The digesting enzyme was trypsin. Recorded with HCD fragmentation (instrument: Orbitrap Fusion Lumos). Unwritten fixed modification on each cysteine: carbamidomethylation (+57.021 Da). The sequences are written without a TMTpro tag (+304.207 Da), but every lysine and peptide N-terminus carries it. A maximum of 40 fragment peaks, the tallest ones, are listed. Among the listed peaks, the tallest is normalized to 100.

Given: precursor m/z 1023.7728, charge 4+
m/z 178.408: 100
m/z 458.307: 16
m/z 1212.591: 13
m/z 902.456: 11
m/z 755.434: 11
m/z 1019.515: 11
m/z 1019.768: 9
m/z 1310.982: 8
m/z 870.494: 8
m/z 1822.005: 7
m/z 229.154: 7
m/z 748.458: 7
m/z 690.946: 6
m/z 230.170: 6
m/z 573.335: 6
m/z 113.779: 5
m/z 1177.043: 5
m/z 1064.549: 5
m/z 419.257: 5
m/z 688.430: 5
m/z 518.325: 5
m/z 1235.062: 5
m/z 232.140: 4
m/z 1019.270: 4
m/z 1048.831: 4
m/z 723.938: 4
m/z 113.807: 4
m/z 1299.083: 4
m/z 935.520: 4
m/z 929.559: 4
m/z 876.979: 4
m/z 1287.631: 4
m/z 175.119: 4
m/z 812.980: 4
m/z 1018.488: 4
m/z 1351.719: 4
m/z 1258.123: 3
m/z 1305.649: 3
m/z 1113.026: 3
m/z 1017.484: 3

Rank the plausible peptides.
NVGIFLKN[+0.9840]EDEEEEEEEKDEAEDLLGR
Est. probability: 0.99

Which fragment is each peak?
  458.307 y4+
  902.456 y8+
  1019.515 prec-NH3++++
  1019.768 prec-NH3++++ iso1
  870.494 b10++
  748.458 b8++
  690.946 b7++
  573.335 y5+
  1177.043 y17++
  419.257 b1+
  688.430 b4+
  518.325 b2+
  232.140 y2+
  1019.270 prec-H2O++++
  1048.831 y21+++
  1299.083 y19++
  175.119 y1+
  812.980 b9++
  1018.488 y9+ iso1
  1017.484 y9+

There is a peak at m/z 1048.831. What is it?
The ion observed at m/z 1048.831 is y21+++. It represents the last 21 residues (KNEDEEEEEEEKDEAEDLLGR), charge 3+.

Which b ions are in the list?
b1, b2, b4, b7, b8, b9 and b10.

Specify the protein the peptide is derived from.
FACT complex subunit SPT16 (SUPT16H, Q9Y5B9), residues 427 to 453.